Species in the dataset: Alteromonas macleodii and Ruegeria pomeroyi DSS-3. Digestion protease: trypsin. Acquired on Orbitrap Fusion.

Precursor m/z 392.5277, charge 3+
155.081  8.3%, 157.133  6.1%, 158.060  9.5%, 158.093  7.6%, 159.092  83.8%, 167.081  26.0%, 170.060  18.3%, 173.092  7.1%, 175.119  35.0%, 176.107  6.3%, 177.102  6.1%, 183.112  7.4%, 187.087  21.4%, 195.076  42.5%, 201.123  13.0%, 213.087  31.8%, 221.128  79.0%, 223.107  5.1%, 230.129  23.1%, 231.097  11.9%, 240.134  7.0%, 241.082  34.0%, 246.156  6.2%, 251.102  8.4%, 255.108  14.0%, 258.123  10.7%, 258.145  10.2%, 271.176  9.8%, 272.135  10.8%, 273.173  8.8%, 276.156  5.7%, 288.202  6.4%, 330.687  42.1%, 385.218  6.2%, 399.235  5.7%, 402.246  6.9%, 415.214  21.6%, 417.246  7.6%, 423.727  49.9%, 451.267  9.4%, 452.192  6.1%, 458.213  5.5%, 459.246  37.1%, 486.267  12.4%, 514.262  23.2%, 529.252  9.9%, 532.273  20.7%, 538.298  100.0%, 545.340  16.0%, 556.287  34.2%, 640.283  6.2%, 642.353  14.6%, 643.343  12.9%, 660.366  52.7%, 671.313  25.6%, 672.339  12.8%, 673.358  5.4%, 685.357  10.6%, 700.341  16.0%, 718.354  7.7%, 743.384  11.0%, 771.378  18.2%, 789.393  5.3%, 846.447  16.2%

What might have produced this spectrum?
EEAWDRLEK
Confidence: very strong
Other possibilities: n/a

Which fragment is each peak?
| m/z | ion |
|---|---|
| 276.156 | y(2)+ |
| 545.340 | y(4)+ |
| 273.173 | y(4)++ |
| 660.366 | y(5)+ |
| 330.687 | y(5)++ |
| 846.447 | y(6)+ |
| 423.727 | y(6)++ |
| 459.246 | y(7)++ |
| 258.145 | y(2)-H2O+ |
| 642.353 | y(5)-H2O+ |
| 643.343 | y(5)-NH3+ |
| 415.214 | y(6)-NH3++ |
| 241.082 | b(2)-H2O+ |
| 231.097 | a(2)+ |
| 385.218 | internal-DRL |
| 399.235 | internal-RLE |
| 458.213 | internal-WDR |
| 514.262 | internal-DRLE |
| 529.252 | internal-AWDR |
| 159.092 | Imm-W |

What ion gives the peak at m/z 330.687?
Ion y(5)++ is the peak at m/z 330.687: the last 5 residues (DRLEK), charge 2+.

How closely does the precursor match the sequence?
Theoretical m/z = 392.5279, thus error = -0.5 ppm.